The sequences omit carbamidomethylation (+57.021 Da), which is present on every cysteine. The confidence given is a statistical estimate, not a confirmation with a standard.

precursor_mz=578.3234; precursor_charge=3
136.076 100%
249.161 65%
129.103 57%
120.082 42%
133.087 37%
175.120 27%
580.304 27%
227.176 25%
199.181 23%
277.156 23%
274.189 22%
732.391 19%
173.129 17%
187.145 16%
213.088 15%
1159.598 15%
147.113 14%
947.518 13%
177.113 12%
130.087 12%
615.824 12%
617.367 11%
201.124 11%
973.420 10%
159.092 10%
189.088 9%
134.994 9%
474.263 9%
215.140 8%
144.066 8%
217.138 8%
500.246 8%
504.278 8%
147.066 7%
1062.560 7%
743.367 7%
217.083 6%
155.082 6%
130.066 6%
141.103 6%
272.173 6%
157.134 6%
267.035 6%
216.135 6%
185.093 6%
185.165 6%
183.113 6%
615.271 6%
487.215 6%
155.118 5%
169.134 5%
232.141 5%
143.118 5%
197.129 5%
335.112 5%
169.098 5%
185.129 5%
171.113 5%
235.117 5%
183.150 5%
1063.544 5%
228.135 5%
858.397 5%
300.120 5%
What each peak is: 175.120 = y1 +R, 274.189 = y2 +V, 504.278 = y4 +TE, 617.367 = y5 +I, 732.391 = y6 +D, 947.518 = y8 +SK, 474.263 = y8^2+, 1062.560 = y9 +D, 1159.598 = y10 +P, 580.304 = y10^2+, 615.824 = y11^2+ +A, 277.156 = b2 +YI, 249.161 = a2, 141.103 = internal AP-28, 157.134 = internal LA-28, 169.098 = internal AP, 185.093 = internal PD-28, 185.129 = internal LA, 187.145 = internal IT-28, 197.129 = internal IT-18, 199.181 = internal II-28, 213.088 = internal PD, 215.140 = internal IT, 216.135 = internal SK, 227.176 = internal II, 300.120 = internal PDS, 136.076 = immonium Y
Sequence: YIILAPDSKDITEVR
Estimated probability: 0.99
Theoretical neutral mass: 1731.9407 Da | Precursor mass error: +4.4 ppm | Residues the ladder does not order: Y1-I2, S8-K9, T12-E13

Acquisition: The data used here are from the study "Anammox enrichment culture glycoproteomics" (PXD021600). The study's record names Candidatus Kuenenia stuttgartensis and Candidatus Brocadia sapporoensis. Sample details: material: enrichment culture biomass. Peptides were produced with trypsin as the protease. Instrument = Q Exactive; fragmentation = HCD.